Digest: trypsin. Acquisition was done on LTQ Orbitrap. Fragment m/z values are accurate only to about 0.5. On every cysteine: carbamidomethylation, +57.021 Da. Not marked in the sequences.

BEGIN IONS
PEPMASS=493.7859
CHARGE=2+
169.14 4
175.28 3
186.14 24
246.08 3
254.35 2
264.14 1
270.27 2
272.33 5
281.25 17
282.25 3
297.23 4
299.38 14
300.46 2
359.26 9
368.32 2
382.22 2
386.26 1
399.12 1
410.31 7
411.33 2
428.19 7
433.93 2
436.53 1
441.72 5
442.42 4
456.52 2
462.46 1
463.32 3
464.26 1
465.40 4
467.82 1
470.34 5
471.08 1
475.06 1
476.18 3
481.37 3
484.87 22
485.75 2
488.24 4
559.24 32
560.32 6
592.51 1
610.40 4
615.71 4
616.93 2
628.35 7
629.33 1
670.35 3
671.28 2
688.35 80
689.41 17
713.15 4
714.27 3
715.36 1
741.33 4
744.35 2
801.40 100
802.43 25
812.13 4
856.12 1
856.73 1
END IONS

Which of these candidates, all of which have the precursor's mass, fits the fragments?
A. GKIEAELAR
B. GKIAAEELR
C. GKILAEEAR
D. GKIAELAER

A: GKIEAELAR.

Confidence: very high, 99%
Assigned peaks: 801.40 -> y7, 688.35 -> y6, 559.24 -> y5, 802.43 -> y7 iso1, 186.14 -> b2, 484.87 -> prec-18^2, 689.41 -> y6 iso1, 281.25 -> b3-18, 299.38 -> b3, 359.26 -> y3, 410.31 -> b4-18, 628.35 -> b6, 428.19 -> b4, 560.32 -> y5 iso1, 470.34 -> y4-18, 169.14 -> b2-17, 465.40 -> y8^2, 610.40 -> b6-18, 488.24 -> y4, 741.33 -> b7, 670.35 -> y6-18, 481.37 -> b5-18, 246.08 -> y2, 411.33 -> b4-18 iso1, 629.33 -> b6 iso1